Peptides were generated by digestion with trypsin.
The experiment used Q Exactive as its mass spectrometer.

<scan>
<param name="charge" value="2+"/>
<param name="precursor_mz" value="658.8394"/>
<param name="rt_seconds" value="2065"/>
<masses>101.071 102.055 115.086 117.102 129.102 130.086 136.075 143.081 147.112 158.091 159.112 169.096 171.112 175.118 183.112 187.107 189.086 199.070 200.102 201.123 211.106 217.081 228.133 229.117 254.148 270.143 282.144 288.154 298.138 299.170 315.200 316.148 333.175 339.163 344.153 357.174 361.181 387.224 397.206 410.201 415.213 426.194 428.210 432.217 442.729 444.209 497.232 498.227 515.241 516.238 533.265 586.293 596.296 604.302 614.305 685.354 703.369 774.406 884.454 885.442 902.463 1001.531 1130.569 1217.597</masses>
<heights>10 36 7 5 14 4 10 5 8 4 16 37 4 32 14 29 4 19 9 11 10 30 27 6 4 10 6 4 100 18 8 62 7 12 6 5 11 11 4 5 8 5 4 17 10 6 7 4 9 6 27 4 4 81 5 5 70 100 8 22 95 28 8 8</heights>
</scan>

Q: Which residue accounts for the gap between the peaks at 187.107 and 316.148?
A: A residue mass of 129.043, that of glutamate (E), matches the observed gap of 129.041.

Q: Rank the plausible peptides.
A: VSEVQAVATAGER
Reliability: near certain

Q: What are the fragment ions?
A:
y(1) +R 175.118
y(3) +GE 361.181
y(4) +A 432.217
y(5) +T 533.265
y(6) +A 604.302
y(7) +V 703.369
y(8) +A 774.406
y(9) +Q 902.463
y(10) +V 1001.531
y(11) +E 1130.569
y(12) +S 1217.597
b(2) +VS 187.107
b(3) +E 316.148
b(4) +V 415.213
b(6) +QA 614.305
y(1)-NH3 158.091
y(3)-NH3 344.153
y(5)-NH3 516.238
y(6)-H2O 586.293
y(7)-H2O 685.354
y(9)-H2O 884.454
y(9)-NH3 885.442
y(9)-H2O^2 442.729
b(2)-H2O 169.096
b(3)-H2O 298.138
b(4)-H2O 397.206
b(6)-H2O 596.296
a(2) 159.112
a(3) 288.154
a(4) 387.224
int. AV 171.112
int. SE-CO 189.086
int. SE-H2O 199.070
int. QA 200.102
int. EV-CO 201.123
int. EV-H2O 211.106
int. SE 217.081
int. VQ 228.133
int. EV 229.117
int. VQA 299.170
int. EVQ-H2O 339.163
int. EVQ 357.174
int. EVQA 428.210
int. SEVQ 444.209
imm. Q 101.071
imm. E 102.055

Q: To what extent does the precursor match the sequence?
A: Error -6.8 ppm vs. calculated m/z 658.8439.

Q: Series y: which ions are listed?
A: y1, y3, y4, y5, y6, y7, y8, y9, y10, y11 and y12.

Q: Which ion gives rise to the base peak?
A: It is b(3)-H2O at m/z 298.138: the first 3 residues (VSE), charge 1+ after loss of water.